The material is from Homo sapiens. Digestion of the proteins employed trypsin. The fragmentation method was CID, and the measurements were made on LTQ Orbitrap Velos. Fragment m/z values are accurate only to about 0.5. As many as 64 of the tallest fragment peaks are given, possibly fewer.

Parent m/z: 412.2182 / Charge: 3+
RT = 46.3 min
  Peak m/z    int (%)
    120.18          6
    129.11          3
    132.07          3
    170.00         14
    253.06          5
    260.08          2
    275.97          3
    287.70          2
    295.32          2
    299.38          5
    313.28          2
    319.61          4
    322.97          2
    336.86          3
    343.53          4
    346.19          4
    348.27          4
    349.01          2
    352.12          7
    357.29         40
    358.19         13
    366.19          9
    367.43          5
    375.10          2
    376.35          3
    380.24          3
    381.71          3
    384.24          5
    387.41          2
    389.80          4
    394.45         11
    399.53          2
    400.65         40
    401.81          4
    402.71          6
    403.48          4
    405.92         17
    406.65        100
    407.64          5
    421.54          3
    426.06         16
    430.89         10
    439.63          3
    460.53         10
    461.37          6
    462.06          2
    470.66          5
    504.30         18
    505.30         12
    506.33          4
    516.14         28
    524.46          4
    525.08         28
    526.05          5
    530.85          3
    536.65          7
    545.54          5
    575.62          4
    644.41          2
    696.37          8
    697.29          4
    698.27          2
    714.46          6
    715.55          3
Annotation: 357.29 y3, 504.30 y4, 460.53 y8++, 525.08 y9++, 366.19 b6++, 430.89 b7-H2O++, 406.65 parent-H2O+++, 120.18 F immonium, 358.19 y3 iso1
Possible identities: {"WEKESAFPLK": "99%"}
Chemical formula: C59H87N13O16
Calculated mass: 1233.6394 Da
Matched intensity: 42%
Backbone bonds with an ion: 4 of 9
From protein: PR domain zinc finger protein 15 (PRDM15, P57071)
Species: Homo sapiens
Observed mass: 1233.633 Da